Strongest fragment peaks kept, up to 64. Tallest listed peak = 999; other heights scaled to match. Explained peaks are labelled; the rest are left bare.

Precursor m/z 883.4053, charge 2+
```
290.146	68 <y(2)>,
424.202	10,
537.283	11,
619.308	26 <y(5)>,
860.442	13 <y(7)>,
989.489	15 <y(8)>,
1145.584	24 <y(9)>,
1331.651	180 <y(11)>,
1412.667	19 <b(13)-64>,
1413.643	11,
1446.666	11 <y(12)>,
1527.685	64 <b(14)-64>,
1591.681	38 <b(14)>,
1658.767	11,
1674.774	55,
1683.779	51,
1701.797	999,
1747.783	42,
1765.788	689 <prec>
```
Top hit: AM[+15.9949]TDGEREQISLEDR
Match probability: 0.99
Elemental formula: C69H116N22O30S
Error: +0.7 ppm
Share of listed intensity explained: 49%
Cleavages seen: 8 of 14
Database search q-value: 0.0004
Source protein: DNA-directed RNA polymerase subunit beta' (rpoC2, B1XHW1)
Protein positions: 230-244
Measured neutral mass: 1764.796 Da
Residues the ladder does not order: A1-T3, G5-E6, Q9-I10, S11-E13

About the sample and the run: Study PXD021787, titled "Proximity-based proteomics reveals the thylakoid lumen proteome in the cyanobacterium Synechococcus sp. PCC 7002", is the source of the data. Species in the dataset: Synechococcus sp. and Picosynechococcus sp. PCC 7002. Experimental condition: strain: PCC 7002; material: cells; medium: A+ medium, 37 °C, continuous light; treatment: biotin-phenol 2.5 mM 30 min then H2O2 10 mM 1 min (APEX2 labelling); extract: streptavidin enrichment of biotinylated proteins, on-bead trypsin digest. Proteolytic enzyme: trypsin. Mass spectrometer used: Q Exactive HF-X. Fragments with a clear isotope pattern were recalculated as singly charged ions.